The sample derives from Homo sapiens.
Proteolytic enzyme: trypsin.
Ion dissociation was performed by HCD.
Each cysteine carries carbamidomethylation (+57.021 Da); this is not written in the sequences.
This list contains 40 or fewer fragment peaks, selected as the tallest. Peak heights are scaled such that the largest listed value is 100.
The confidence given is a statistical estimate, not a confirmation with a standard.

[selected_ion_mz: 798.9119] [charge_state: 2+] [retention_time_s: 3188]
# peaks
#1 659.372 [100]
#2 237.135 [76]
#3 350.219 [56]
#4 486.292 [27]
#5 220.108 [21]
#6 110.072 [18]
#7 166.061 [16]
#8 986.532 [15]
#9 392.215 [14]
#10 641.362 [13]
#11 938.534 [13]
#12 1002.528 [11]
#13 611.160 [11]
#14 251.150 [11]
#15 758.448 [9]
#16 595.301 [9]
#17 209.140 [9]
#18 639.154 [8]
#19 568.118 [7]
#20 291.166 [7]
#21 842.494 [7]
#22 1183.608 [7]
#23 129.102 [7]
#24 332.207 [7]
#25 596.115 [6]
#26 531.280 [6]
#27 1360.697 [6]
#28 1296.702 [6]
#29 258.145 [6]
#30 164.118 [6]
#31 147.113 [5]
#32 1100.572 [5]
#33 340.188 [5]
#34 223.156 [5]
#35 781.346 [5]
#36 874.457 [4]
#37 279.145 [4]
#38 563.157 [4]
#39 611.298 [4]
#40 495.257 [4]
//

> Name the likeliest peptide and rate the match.
* VHLM(+15.99)NPMVPGLTGSK (95%)

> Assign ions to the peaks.
- 110.072: Imm-H
- 129.102: y1-H2O
- 147.113: y1
- 209.140: a2
- 223.156: internal HL-CO
- 237.135: b2
- 251.150: internal HL
- 291.166: y3
- 332.207: b3-H2O
- 350.219: b3
- 392.215: y4
- 611.298: b5
- 641.362: y7-H2O
- 659.372: y7
- 758.448: y8
- 874.457: b8-CH4SO
- 986.532: y10
- 1100.572: y11
- 1183.608: y12-CH4SO
- 1296.702: y13-CH4SO
- 1360.697: y13

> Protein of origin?
Tyrosine--tRNA ligase, cytoplasmic (YARS1, P54577), residues 208 to 222.

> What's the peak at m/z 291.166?
The peak at m/z 291.166 is assigned to y3, which represents the last 3 residues (GSK), charge 1+.

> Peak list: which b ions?
b2, b3 and b5.

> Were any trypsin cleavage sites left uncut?
Count: 0.